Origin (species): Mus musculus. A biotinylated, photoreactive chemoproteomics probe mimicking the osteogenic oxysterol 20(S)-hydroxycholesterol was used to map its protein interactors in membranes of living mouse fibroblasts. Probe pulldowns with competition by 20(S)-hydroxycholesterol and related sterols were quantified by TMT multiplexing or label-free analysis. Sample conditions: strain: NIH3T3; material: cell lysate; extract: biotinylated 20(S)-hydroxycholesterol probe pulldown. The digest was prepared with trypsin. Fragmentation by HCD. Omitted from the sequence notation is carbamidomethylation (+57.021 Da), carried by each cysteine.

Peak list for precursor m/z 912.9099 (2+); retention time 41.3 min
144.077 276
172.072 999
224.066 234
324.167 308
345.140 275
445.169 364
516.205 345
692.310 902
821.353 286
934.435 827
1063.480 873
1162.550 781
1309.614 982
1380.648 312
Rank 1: [+43.0058]-QSGEAFVELESEDDVK
ID confidence: 0.90
Modifications: carbamylation on the N-terminus | Elemental formula: C76H117N19O33 | Calculated monoisotopic mass: 1823.8061 Da | Precursor error: -0.5 ppm | Matched intensity: 93% | Cleavages seen: 8 of 15 | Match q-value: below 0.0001 | Protein's organism: Mus musculus
Ions assigned:
mz,ion
692.31,y6
821.35,y7
934.44,y8
1063.48,y9
1162.55,y10
1309.61,y11
1380.65,y12
172.07,b1
445.17,b4
516.21,b5
144.08,a1
345.14,SGEA internal